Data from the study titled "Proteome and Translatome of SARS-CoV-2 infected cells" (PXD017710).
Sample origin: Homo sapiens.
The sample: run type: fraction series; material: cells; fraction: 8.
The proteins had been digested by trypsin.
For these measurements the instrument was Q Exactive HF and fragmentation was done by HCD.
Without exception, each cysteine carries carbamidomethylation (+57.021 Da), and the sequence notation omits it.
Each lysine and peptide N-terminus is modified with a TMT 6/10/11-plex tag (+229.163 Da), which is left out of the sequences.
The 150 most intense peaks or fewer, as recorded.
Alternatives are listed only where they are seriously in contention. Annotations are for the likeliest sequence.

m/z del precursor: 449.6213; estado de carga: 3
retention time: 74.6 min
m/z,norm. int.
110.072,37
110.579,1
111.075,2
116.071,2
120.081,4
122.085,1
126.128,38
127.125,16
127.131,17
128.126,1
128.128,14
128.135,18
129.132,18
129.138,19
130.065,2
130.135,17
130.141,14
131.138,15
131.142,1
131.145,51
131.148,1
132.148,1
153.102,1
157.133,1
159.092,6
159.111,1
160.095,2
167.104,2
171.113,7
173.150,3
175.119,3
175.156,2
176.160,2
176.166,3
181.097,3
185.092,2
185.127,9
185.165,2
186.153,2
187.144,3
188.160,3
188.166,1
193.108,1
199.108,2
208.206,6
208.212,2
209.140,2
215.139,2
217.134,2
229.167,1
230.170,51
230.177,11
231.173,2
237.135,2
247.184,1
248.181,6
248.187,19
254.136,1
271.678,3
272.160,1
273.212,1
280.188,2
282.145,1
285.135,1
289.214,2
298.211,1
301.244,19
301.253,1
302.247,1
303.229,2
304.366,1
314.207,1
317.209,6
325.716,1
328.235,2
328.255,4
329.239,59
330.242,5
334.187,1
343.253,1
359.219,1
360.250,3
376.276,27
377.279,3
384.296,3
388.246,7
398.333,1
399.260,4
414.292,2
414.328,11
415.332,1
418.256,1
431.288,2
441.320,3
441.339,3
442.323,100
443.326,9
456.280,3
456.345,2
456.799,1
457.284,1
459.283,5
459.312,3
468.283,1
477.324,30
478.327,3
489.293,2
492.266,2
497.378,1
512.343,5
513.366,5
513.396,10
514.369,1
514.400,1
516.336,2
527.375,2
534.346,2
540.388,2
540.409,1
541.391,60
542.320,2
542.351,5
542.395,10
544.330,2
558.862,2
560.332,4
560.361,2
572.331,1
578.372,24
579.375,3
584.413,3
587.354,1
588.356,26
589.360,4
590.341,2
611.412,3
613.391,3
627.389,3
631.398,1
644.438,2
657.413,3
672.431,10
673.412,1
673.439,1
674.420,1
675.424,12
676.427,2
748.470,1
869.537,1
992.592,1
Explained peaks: y1 +K = 376.276, y2 +T = 477.324, y3 +T = 578.372, y4 +P = 675.424, b1 +V = 329.239, b2 +I = 442.323, b3 +V = 541.391, b4 +M = 672.431, y2-H2O = 459.312, y3-H2O = 560.361, y4-H2O = 657.413, a1 = 301.244, a2 = 414.328, a3 = 513.396, a4 = 644.438, internal PT-CO = 171.113, internal PT-H2O = 181.097, internal PT = 199.108, intact tag = 230.170, reporter = 126.128, reporter = 127.125, reporter = 127.131, reporter = 128.126, reporter = 128.128, reporter = 128.135, reporter = 129.132, reporter = 129.138, reporter = 130.135, reporter = 130.141, reporter = 131.138, reporter = 131.142, reporter = 131.145, reporter = 131.148, reporter iso1 = 132.148, intact tag iso1 = 231.173, a1 iso1 = 302.247, b1 iso1 = 330.242, y1 iso1 = 377.279, a2 iso1 = 415.332, b2 iso1 = 443.326, y2 iso1 = 478.327, a3 iso1 = 514.400, b3 iso1 = 542.395, y3 iso1 = 579.375, b4 iso1 = 673.439, y4 iso1 = 676.427
Suggested sequence: VIVMPTTK
Certainty: confident, 99%
Theoretical neutral mass: 1345.8409 Da
Precursor error: +0.9 ppm
Share of listed intensity explained: 69%
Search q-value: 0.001
Species: Homo sapiens
Residues whose order the peaks leave open: none